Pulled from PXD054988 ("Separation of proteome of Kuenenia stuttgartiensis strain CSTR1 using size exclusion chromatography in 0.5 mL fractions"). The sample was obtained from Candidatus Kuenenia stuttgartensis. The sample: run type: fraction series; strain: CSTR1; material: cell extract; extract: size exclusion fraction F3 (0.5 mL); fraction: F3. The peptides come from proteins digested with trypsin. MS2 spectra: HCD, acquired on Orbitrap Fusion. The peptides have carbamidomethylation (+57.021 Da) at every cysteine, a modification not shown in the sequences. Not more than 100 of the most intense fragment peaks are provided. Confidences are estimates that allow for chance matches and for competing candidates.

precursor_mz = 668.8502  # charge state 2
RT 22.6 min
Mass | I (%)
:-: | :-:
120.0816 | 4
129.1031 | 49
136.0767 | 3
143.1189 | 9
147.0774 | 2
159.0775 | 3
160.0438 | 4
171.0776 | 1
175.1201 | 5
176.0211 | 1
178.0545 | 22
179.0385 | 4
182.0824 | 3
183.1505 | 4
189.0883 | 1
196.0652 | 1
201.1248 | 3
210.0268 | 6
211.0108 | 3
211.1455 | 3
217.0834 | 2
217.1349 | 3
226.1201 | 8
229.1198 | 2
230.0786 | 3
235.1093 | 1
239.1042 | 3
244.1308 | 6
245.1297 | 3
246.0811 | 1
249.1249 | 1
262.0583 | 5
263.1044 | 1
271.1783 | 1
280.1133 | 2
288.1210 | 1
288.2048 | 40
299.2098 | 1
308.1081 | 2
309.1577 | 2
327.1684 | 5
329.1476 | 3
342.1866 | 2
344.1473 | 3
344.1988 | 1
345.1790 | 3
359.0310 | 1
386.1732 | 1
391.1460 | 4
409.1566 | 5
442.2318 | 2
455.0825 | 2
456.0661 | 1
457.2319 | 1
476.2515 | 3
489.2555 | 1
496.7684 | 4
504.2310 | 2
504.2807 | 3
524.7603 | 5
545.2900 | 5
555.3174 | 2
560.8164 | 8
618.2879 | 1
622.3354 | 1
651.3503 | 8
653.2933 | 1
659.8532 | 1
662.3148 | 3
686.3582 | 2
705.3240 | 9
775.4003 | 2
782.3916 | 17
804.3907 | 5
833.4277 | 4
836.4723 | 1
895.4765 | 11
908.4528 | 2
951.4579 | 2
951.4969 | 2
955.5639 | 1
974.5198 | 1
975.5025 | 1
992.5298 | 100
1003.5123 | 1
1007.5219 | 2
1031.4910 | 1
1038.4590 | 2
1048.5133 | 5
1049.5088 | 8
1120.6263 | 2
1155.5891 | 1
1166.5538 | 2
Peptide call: TDKPIMFTDIR, 0.99
Mods: none | Formula: C59H97N15O18S | Monoisotopic mass: 1335.6857 Da | Matched intensity: 53% | Bonds covered: 8 of 10 | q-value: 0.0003 | Protein's organism: Kuenenia stuttgartiensis | Measured neutral mass: 1335.686 Da
Annotation: 120.0816 immonium F | 175.1201 y1 | 183.1505 int PI-CO | 189.0883 a2 | 201.1248 int DI-CO | 211.1455 int PI | 217.0834 b2 | 229.1198 int DI | 244.1308 int DK | 249.1249 int FT | 271.1783 y2-NH3 | 288.2048 y2 | 327.1684 b3-H2O | 342.1866 int PIM | 345.1790 b3 | 442.2318 b4 | 489.2555 int PIMF | 496.7684 y8++ | 504.2807 y4 | 555.3174 b5 | 560.8164 y9++ | 651.3503 y5 | 659.8532 precursor-H2O++ | 686.3582 b6 | 782.3916 y6 | 833.4277 b7 | 895.4765 y7 | 974.5198 y8-H2O | 975.5025 y8-NH3 | 992.5298 y8 | 1031.4910 b9-H2O | 1049.5088 b9 | 1120.6263 y9